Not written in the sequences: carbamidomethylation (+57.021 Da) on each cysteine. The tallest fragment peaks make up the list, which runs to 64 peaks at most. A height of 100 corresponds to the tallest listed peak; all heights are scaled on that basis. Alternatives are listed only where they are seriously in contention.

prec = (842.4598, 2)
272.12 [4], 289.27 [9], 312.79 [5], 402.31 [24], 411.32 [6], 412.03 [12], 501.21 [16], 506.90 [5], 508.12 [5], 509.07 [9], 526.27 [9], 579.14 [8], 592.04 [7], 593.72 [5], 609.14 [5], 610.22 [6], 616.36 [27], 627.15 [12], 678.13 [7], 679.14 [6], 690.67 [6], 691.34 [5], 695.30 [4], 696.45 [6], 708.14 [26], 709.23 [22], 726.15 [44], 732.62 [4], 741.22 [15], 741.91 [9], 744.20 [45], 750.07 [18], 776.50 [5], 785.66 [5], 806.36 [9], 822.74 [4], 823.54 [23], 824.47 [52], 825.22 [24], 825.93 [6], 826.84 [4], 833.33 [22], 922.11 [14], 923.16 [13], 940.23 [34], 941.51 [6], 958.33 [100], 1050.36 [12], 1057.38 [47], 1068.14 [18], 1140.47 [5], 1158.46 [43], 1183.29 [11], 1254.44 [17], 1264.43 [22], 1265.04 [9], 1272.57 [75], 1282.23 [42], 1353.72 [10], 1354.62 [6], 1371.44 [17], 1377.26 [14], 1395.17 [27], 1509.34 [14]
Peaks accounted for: 958.33: y8; 1272.57: y11; 1057.38: y9; 744.20: y6; 726.15: b7; 1158.46: y10; 1282.23: b12; 940.23: b9; 616.36: y5; 708.14: b7-H2O; 825.22: y7-H2O; 402.31: y3; 1264.43: b12-H2O; 833.33: precursor-H2O 2+; 1371.44: y12; 1254.44: y11-H2O or a12; 501.21: y4; 741.22: y13-H2O 2+; 627.15: b6; 1050.36: b10-H2O; 412.03: b4; 1183.29: b11; 509.07: b5-NH3; 526.27: b5; 610.22: b6-NH3; 609.14: b6-H2O; 312.79: b3; 1140.47: y10-H2O; 508.12: b5-H2O; 785.66: y14 2+; 272.12: y2-NH3
Shortlist: {"IAQVNTVDVQDVLNR": "confident"}
Error: +5.9 ppm; Intensity explained: 67%; Backbone bonds with an ion: 10 of 14; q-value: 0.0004; Organism: Trichococcus patagoniensis; Observed mass: 1682.905 Da

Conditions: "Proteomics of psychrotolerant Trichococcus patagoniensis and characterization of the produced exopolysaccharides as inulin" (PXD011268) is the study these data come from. Material from Trichococcus patagoniensis was analysed. Conditions of this sample: strain: DSM 18806T; material: cells; treatment: growth at 30 °C; extract: French press lysate, in-gel tryptic digest; fraction: gel slice b. Proteins were subjected to digestion with trypsin. Recorded with CID fragmentation (instrument: LTQ Orbitrap). MS2 resolution: low (0.5 m/z tolerance).